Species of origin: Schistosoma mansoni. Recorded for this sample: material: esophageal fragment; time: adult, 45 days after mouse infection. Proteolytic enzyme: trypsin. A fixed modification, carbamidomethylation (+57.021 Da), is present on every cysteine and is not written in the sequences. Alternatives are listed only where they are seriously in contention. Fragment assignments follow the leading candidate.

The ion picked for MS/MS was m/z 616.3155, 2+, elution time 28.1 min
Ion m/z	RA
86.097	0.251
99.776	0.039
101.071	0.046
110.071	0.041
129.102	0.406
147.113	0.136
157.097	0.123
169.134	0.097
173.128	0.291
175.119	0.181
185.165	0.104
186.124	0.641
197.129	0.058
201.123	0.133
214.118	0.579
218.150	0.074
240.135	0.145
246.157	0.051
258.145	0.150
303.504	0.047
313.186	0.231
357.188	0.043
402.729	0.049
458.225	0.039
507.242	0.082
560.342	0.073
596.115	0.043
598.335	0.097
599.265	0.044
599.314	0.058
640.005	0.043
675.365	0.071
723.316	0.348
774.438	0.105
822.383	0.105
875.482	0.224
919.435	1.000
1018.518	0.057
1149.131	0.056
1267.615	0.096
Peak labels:
| m/z | ion |
|---|---|
| 129.102 | y1-H2O |
| 147.113 | y1 |
| 169.134 | internal VP-CO |
| 186.124 | a2 |
| 197.129 | internal VP |
| 214.118 | b2 |
| 313.186 | b3 |
| 507.242 | y5 |
| 599.265 | internal PVSEAD |
| 723.316 | y7 |
| 822.383 | y8 |
| 919.435 | y9 |
Candidate: NVVPVSEADSSK - probable, 90%
Elemental formula: C51H86N14O21; Backbone bonds with an ion: 6 of 11; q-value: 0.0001; Residues whose order the peaks leave open: N1-V2, S6-E7, A8-S11